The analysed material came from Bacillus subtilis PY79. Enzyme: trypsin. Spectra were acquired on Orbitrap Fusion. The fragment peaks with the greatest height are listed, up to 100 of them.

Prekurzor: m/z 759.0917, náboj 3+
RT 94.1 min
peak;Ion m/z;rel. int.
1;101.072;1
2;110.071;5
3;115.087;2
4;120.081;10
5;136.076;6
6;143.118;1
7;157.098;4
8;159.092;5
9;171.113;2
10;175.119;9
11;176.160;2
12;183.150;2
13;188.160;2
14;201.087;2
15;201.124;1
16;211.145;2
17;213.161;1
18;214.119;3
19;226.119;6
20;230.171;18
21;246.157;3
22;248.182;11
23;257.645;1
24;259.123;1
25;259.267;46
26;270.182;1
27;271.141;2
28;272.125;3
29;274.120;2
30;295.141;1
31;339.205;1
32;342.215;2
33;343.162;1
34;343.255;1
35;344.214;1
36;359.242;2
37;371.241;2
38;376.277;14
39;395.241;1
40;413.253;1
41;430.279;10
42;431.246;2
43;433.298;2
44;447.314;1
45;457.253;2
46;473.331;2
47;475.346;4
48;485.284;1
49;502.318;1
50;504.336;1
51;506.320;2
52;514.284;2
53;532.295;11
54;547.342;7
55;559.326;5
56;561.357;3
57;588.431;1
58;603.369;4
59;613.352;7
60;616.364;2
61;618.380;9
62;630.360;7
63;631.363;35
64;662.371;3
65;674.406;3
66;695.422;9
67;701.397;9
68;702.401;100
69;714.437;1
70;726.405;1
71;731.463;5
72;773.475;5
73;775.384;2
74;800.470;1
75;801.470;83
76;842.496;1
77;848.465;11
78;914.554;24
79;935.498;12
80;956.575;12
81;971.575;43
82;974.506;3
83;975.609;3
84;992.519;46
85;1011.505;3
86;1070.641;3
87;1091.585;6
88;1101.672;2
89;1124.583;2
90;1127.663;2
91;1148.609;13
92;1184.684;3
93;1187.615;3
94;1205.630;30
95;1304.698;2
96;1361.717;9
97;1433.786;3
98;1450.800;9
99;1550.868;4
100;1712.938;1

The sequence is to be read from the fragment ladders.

From precursor m/z 759.0917 and charge 3+, the neutral mass comes to 2274.253 Da.

y-ion series, C-terminus onward, starting at 19.018 (water plus a proton):
y1 175.119: +156.101 = R
y2 246.157: +71.038 = A
y3 359.242: +113.085 = L/I
y4 430.279: +71.037 = A
y5 559.326: +129.047 = E
y6 630.360: +71.034 = A
y7 701.397: +71.037 = A
y8 848.465: +147.068 = F
y9 935.498: +87.033 = S
y10 992.519: +57.021 = G
y11 1091.585: +99.066 = V
y12 1148.609: +57.024 = G
y13 1205.630: +57.021 = G
y14 1304.698: +99.068 = V
y15 1361.717: +57.019 = G
Step from the last y ion to MH+: 913.54 = an open gap

Stepping through the b ions from the N-terminus, beginning from a proton (1.007):
b1 344.214: +343.207 = N with the terminal +229.16
b2 431.246: +87.032 = S
b3 532.295: +101.049 = T
b4 631.363: +99.068 = V
b5 702.401: +71.038 = A
b6 801.470: +99.069 = V
b7 914.554: +113.084 = L/I
b8 971.575: +57.021 = G
b9 1070.641: +99.066 = V
b10 1127.663: +57.022 = G
b11 1184.684: +57.021 = G

Answer: the peptide is (tmt)-NSTVAVLGVGGVGSFAAEALAR, with calculated mass 2274.253 Da. The masses do not tell L from I, so that choice is not read from the ladders.

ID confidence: 99%
Peak labels: Imm-F (120.081), internal VA-CO (143.118), internal GV (157.098), internal VA (171.113), y1 (175.119), internal AE (201.087), internal TV (201.124), internal VL (213.161), internal GVG (214.119), whole tag (230.171), y2 (246.157), internal VAV (270.182), internal GVGG (271.141), internal AAE (272.125), y3-NH3 (342.215), internal AAEA (343.162), b1 (344.214), y3 (359.242), y4-NH3 (413.253), y4 (430.279), b2 (431.246), b3-H2O (514.284), b3 (532.295), y5 (559.326), a4 (603.369), b4-H2O (613.352), y6 (630.360), b4 (631.363), a5 (674.406), y7 (701.397), b5 (702.401), a6 (773.475), b6 (801.470), y8 (848.465), b7 (914.554), y9 (935.498), b8 (971.575), y10-H2O (974.506), y10 (992.519), b9 (1070.641), y11 (1091.585), b10 (1127.663), y12 (1148.609), b11 (1184.684), y13-H2O (1187.615), y13 (1205.630), y14 (1304.698), y15 (1361.717)